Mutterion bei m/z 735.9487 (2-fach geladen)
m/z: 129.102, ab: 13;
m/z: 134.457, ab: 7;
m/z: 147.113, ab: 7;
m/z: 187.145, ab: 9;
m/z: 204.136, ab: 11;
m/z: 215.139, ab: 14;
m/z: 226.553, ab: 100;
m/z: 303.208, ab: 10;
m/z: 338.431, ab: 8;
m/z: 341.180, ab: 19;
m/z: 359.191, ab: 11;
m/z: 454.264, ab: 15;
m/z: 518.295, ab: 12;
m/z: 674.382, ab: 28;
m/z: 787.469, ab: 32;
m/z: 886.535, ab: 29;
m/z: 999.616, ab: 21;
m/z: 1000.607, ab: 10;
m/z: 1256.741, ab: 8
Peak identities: {"y1 +K": 147.113, "y2 +G": 204.136, "y3 +V": 303.208, "y5 +TN": 518.295, "y7 +GV": 674.382, "y8 +L": 787.469, "y9 +V": 886.535, "y10 +L": 999.616, "y13 +GSI": 1256.741, "b2 +LT": 215.139, "b4 +GS": 359.191, "y1-H2O": 129.102, "b4-H2O": 341.180, "b5-H2O": 454.264, "a2": 187.145}
Suggested sequence: LTGSILVLGVTNVGK
ID confidence: confident, 99%
Formula: C66H119N17O20

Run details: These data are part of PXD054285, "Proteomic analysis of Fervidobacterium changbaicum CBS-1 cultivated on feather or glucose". The biological source of the sample is Fervidobacterium changbaicum. Sample conditions: strain: CBS-1; genome: CP026721. Proteolysis was carried out with trypsin. Tandem mass spectra were obtained on Orbitrap Exploris 480.